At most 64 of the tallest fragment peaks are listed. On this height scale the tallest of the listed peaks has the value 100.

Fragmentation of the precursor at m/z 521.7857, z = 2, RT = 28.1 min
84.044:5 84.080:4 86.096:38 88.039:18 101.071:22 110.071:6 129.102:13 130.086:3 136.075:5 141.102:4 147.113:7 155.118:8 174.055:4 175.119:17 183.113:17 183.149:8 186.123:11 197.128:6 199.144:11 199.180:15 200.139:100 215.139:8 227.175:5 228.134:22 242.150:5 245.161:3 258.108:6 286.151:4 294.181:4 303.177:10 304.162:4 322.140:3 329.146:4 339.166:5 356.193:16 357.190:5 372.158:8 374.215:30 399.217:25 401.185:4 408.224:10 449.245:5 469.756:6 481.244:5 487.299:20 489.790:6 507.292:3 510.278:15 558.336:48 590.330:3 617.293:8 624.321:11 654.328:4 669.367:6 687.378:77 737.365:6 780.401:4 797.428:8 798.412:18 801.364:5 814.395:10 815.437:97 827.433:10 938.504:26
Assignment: NLQEALAQR [confident, 99%]
Mods: none; Calculated mass: 1041.5567 Da; Precursor mass error: +0.1 ppm; Explained intensity: 65%; Bond coverage: 7 of 8; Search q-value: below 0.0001; Observed mass: 1041.557 Da
Peak assignments:
- 84.044: imm(E-H2O)
- 86.096: imm(L/I)
- 101.071: imm(Q)
- 175.119: y1
- 200.139: a2
- 228.134: b2
- 242.150: internal-LQ
- 258.108: internal-QE
- 286.151: y2-NH3
- 303.177: y2
- 329.146: internal-QEA
- 339.166: b3-NH3
- 356.193: b3
- 357.190: y3-NH3
- 374.215: y3
- 399.217: y7-H2O^2
- 408.224: y7^2
- 487.299: y4
- 558.336: y5
- 687.378: y6
- 797.428: y7-H2O
- 798.412: y7-NH3
- 815.437: y7

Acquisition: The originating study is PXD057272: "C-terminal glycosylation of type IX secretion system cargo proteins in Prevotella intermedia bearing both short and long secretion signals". Sample source (organism): Prevotella intermedia ATCC 25611 = DSM 20706. Sample details: strain: ATCC 25611; medium: brain-heart infusion and tryptic soy broth with hemin, vitamin K and cysteine; time: 24 h growth. The digest was prepared with trypsin. What were the spectra measured on? Orbitrap Fusion Lumos.